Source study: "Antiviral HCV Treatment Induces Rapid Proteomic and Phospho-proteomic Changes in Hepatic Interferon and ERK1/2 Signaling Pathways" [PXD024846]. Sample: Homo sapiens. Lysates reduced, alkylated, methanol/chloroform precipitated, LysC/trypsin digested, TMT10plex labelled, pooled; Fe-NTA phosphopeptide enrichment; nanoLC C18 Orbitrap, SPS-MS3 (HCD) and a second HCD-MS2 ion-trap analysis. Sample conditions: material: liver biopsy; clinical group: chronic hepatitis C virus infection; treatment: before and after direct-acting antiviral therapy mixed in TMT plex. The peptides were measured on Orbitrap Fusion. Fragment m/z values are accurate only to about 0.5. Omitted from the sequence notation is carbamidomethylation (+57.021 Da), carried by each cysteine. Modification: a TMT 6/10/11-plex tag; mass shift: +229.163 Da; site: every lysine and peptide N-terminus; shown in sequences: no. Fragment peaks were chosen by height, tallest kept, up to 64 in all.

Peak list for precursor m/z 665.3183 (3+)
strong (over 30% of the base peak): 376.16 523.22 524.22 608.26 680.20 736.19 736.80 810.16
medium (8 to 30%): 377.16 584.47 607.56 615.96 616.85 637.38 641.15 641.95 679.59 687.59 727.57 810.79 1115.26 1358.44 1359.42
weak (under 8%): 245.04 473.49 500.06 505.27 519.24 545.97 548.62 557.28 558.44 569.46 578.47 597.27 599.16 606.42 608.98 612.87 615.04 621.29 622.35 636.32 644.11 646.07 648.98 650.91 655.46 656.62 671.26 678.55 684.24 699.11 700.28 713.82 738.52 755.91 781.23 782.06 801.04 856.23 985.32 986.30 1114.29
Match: SS(ph)LSGDEEDELFK
Estimated confidence: favoured
Also possible: S(ph)SLSGDEEDELFK [outside chance]; SSLS(ph)GDEEDELFK [outside chance]
Same sequence; the site is what is uncertain.
Observed mass: 1992.933 Da
Matched peaks (first sequence):
376.16 → y1
377.16 → y1 M+1
523.22 → y2
524.22 → y2 M+1
597.27 → b3
636.32 → y3
680.20 → b10²⁺
684.24 → b4
687.59 → b11-H3PO4²⁺
736.80 → b11²⁺
755.91 → y11²⁺
810.16 → b12²⁺
856.23 → b6
985.32 → b7
986.30 → b7 M+1
1114.29 → b8
1358.44 → b10